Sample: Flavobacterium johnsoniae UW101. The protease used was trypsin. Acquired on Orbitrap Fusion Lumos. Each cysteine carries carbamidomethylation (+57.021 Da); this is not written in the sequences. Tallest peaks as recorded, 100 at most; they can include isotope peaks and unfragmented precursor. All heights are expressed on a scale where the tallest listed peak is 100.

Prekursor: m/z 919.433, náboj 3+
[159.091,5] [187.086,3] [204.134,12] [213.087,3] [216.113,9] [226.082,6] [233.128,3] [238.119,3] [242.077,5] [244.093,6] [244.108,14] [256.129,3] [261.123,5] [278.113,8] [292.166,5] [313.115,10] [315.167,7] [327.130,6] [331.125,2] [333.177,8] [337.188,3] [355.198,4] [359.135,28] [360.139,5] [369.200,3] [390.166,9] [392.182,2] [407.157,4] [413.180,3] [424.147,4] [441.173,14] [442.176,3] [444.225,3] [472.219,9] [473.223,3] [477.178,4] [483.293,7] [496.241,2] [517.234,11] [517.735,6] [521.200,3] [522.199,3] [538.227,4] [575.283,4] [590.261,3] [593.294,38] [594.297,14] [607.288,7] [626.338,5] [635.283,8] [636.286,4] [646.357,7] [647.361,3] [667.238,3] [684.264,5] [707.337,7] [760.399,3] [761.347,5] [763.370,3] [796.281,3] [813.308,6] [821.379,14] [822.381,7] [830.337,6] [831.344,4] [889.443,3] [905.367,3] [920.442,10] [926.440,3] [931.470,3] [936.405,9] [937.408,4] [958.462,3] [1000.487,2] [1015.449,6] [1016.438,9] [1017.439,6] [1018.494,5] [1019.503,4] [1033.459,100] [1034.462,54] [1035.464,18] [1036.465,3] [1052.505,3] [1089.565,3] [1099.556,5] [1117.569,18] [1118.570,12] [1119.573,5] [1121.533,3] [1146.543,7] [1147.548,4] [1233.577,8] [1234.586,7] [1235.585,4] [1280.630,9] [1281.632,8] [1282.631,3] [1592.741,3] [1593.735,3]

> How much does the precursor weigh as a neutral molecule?
Evaluating 3 × (m/z − 1.00728) gives 2755.277 Da.

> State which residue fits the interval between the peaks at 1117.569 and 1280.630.
The distance between the peaks is 163.061, which fits the residue mass of tyrosine (Y), 163.063.

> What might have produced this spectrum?
GWDLYKPASVYNESLPDNNPYEGK
Probability: 0.99

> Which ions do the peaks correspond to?
204.134	y2
333.177	y3
496.241	y4
593.294	y5
707.337	y6
821.379	y7
936.405	y8
1033.459	y9
517.234	y9²⁺
1146.543	y10
1233.577	y11
244.108	b2
359.135	b3
472.219	b4
635.283	b5
931.470	b8
1018.494	b9
1117.569	b10
1280.630	b11
315.167	y3-H2O
575.283	y5-H2O
1015.449	y9-H2O
1016.438	y9-NH3
1052.505	y19-H2O²⁺
1000.487	b9-H2O
1099.556	b10-H2O
1592.741	b14-H2O
216.113	a2
444.225	a4
607.288	a5
213.087	PD internal
226.082	NE-H2O internal
233.128	PY-CO internal
238.119	PAS-H2O internal
244.093	NE internal
256.129	PAS internal
261.123	PY internal
278.113	YN internal
292.166	YK internal
313.115	NES-H2O internal
327.130	PDN internal
331.125	NES internal
355.198	PASV internal
390.166	PYE internal
392.182	DLY internal
407.157	YNE internal
441.173	PDNN internal
538.227	PDNNP internal
159.091	imm W
360.139	b3 13C
442.176	PDNN internal 13C
473.223	b4 13C
517.735	y9²⁺ 13C
594.297	y5 13C
636.286	b5 13C
822.381	y7 13C
937.408	y8 13C
1017.439	y9-NH3 13C
1019.503	b9 13C
1034.462	y9 13C
1035.464	y9 13C2
1036.465	y9 13C3
1118.570	b10 13C
1119.573	b10 13C2
1147.548	y10 13C
1234.586	y11 13C
1235.585	y11 13C2
1281.632	b11 13C
1282.631	b11 13C2
1593.735	b14-H2O 13C